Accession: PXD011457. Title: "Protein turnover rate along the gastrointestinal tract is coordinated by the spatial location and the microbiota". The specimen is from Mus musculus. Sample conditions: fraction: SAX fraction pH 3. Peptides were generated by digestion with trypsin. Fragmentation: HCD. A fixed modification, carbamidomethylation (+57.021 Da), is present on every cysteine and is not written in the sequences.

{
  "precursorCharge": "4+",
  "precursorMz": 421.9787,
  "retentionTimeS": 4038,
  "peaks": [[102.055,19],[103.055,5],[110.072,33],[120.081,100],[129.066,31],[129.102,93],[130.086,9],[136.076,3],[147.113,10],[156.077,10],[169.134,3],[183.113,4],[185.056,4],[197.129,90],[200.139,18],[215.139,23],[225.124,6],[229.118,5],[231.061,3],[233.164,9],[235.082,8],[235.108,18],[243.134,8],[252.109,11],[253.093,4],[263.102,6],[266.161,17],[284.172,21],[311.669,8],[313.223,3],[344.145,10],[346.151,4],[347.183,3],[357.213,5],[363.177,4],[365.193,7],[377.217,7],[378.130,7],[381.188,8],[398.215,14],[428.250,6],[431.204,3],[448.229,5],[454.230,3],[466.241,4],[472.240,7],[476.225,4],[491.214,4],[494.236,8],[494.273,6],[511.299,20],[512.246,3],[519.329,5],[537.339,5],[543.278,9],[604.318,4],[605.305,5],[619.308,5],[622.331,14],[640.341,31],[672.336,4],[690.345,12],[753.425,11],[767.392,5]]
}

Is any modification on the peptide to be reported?
No.

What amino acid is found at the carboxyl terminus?
Lysine (K)

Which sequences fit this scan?
EIAKLDDFLELNHK - 99%

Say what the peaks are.
102.055 [a1], 110.072 [imm(H)], 120.081 [imm(F)], 129.102 [y1-H2O], 130.086 [y1-NH3], 147.113 [y1], 200.139 [internal AK], 215.139 [a2], 225.124 [b2-H2O], 229.118 [internal LD], 231.061 [internal DD], 235.108 [internal DF-CO], 243.134 [b2], 252.109 [internal NH], 263.102 [internal DF], 266.161 [y2-H2O], 284.172 [y2], 311.669 [y5-H2O(2+)], 313.223 [internal IAK], 344.145 [internal LDD], 357.213 [internal KLD], 365.193 [internal LNH], 377.217 [y6(2+)], 378.130 [internal DDF], 381.188 [y3-NH3], 398.215 [y3], 428.250 [internal AKLD], 472.240 [internal KLDD], 491.214 [internal LDDF], 494.236 [internal ELNH], 494.273 [y4-NH3], 511.299 [y4], 537.339 [b5-H2O], 640.341 [y5], 753.425 [y6], 767.392 [b7-H2O]